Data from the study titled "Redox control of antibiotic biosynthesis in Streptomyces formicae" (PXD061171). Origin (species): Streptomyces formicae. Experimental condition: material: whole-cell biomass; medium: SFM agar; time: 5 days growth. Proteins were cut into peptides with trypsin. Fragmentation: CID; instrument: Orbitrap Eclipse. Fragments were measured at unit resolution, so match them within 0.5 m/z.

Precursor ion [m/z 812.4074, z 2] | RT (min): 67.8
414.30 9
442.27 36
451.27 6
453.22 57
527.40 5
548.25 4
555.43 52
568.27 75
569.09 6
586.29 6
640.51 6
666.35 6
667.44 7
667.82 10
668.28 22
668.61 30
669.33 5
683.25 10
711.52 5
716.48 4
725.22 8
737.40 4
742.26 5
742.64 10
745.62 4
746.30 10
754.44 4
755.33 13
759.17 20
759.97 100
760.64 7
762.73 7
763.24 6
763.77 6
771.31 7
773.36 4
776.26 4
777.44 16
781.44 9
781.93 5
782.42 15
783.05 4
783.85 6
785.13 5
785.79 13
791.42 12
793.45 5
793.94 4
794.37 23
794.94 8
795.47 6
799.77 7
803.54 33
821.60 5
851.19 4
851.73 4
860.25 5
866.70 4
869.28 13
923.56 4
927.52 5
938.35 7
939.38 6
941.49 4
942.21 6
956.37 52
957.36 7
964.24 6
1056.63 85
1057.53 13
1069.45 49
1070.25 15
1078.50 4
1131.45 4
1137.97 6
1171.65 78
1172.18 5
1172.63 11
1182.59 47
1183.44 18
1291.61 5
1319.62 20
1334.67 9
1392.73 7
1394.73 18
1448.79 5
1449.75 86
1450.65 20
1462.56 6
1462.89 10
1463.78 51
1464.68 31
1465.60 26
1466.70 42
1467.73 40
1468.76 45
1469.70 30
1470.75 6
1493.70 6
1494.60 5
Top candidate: [TMTpro]-HLISWDDYDR (0.99)
Modifications: a TMTpro tag on the N-terminus | Precursor error: -0.7 ppm | Explained intensity: 49% | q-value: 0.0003 | Source protein: Lysine--tRNA ligase (lysS, A0A291QD73) | Residues: 71-80 | Organism: Streptomyces formicae
Fragment annotation:
a1	414.30
b1	442.27
y3	453.22
a2	527.40
b2	555.43
y4	568.27
y4 isotope	569.09
a3	640.51
y5-NH3	666.35
b3	668.61
y5	683.25
b4-H2O	737.40
parent-H2O(2+)	803.54
y6	869.28
b5-H2O	923.56
y7-H2O	938.35
y7	956.37
y7 isotope	957.36
b6	1056.63
b6 isotope	1057.53
y8	1069.45
y8 isotope	1070.25
b7	1171.65
y9	1182.59
y9 isotope	1183.44
b8	1334.67
b9	1449.75
b9 isotope	1450.65